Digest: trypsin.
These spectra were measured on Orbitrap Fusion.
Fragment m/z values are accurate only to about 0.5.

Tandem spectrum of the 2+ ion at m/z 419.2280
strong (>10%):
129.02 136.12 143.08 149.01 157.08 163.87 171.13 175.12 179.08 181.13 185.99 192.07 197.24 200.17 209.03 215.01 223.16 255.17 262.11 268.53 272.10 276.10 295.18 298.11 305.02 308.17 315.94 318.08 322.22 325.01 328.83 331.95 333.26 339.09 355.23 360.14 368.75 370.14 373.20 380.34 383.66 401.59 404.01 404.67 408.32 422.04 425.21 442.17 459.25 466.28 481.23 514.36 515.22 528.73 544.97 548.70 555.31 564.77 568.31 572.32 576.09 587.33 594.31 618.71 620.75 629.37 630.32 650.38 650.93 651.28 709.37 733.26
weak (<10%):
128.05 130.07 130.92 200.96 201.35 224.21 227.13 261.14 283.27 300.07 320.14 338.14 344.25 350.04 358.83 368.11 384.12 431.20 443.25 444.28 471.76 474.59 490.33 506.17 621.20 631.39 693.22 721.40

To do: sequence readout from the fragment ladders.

Precursor: m/z 419.2280; charge: 2+; neutral mass: 836.441 Da.

The y ions, taken from the C-terminus, build up from water plus a proton (19.018):
y1 175.12: +156.10 = R
y2 322.22: +147.10 = F
y3 459.25: +137.03 = H
y4 572.32: +113.07 = L/I
y5 629.37: +57.05 = G
From the last y ion to the intact peptide (MH+): 208.08 = a mass that would fit A + H

These singly charged ions give only part of the sequence: (208.08 Da)GLHFR. Leu and Ile weigh the same, so both are written L.

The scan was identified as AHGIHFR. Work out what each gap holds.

AH accounts for the 208.08 gap (calc. 208.096).
Total: 836.441 Da calculated, 836.441 Da from the precursor.

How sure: 0.99
What each peak is: 175.12: y1, 322.22: y2, 459.25: y3, 572.32: y4, 629.37: y5, 383.66: y6^2+, 209.03: b2, 157.08: y1-18, 181.13: a2, 630.32: y5 isotope